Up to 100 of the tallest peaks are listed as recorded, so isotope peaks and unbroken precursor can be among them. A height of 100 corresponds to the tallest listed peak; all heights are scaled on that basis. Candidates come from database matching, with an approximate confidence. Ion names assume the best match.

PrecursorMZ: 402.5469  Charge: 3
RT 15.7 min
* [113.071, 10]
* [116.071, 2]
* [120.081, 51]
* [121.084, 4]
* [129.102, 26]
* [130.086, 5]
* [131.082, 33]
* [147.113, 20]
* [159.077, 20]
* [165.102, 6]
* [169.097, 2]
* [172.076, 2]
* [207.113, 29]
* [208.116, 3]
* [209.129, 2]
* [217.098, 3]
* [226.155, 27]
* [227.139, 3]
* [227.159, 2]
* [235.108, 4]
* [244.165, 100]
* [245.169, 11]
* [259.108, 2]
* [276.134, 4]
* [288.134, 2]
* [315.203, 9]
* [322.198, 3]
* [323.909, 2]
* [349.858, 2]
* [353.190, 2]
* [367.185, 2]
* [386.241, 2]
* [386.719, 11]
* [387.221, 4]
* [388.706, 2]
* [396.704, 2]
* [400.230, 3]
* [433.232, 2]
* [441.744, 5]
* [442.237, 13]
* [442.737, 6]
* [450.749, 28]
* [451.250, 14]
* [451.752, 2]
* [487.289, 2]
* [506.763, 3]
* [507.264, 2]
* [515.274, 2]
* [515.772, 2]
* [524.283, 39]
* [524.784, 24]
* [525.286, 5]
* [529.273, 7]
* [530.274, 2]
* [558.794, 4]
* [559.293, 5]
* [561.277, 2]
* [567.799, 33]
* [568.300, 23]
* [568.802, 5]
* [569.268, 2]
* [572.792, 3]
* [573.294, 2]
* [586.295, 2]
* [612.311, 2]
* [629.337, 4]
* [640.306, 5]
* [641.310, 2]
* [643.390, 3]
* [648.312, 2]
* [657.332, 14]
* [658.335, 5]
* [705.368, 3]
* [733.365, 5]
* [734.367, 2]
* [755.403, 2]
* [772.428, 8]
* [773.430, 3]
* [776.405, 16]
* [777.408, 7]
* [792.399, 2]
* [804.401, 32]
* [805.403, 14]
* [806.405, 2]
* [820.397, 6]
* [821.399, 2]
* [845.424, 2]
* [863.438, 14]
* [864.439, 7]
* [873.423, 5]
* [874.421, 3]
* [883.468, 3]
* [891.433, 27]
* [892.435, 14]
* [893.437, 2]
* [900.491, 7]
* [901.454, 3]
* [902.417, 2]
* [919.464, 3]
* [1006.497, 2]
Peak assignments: 147.113 y1 +K, 244.165 y2 +P, 315.203 y3 +A, 386.241 y4 +A, 487.289 y5 +T, 643.390 y6 +R, 322.198 y6(2+), 772.428 y7 +E, 386.719 y7(2+), 900.491 y8 +Q, 450.749 y8(2+), 524.283 y9(2+) +F, 349.858 y9(3+), 567.799 y10(2+) +S, 159.077 b2 +AS, 820.397 b7, 891.433 b8 +A, 129.102 y1-H2O, 130.086 y1-NH3, 226.155 y2-H2O, 227.139 y2-NH3, 755.403 y7-NH3, 883.468 y8-NH3, 441.744 y8-H2O(2+), 442.237 y8-NH3(2+), 515.274 y9-H2O(2+), 558.794 y10-H2O(2+), 288.134 b3-H2O, 873.423 b8-H2O, 131.082 a2, 792.399 a7, 863.438 a8, 169.097 int. AP, 207.113 int. SF-CO, 217.098 int. SF-H2O, 235.108 int. SF, 276.134 int. FQ, 400.230 int. RTAA, 561.277 int. FQER, 120.081 imm F, 121.084 imm F M+1, 208.116 int. SF-CO M+1, 227.159 y2-H2O M+1, 245.169 y2 M+1, 387.221 y7(2+) M+1, 442.737 y8-NH3(2+) M+1, 451.250 y8(2+) M+1, 451.752 y8(2+) M+2, 515.772 y9-H2O(2+) M+1, 524.784 y9(2+) M+1, 525.286 y9(2+) M+2, 559.293 y10-H2O(2+) M+1, 568.300 y10(2+) M+1, 568.802 y10(2+) M+2, 773.430 y7 M+1, 821.399 b7 M+1, 864.439 a8 M+1, 874.421 b8-H2O M+1, 892.435 b8 M+1, 893.437 b8 M+2
Top hit: ASFQERTAAPK
Reliability: 99%
PTMs: none
Formula: C52H84N16O17
Bond coverage: 10 of 10
Measured neutral mass: 1204.619 Da
Residues whose order the peaks leave open: none

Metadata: Sample details: run type: standard. Fragmentation technique: HCD. No biological sample was used; the peptides were synthesised.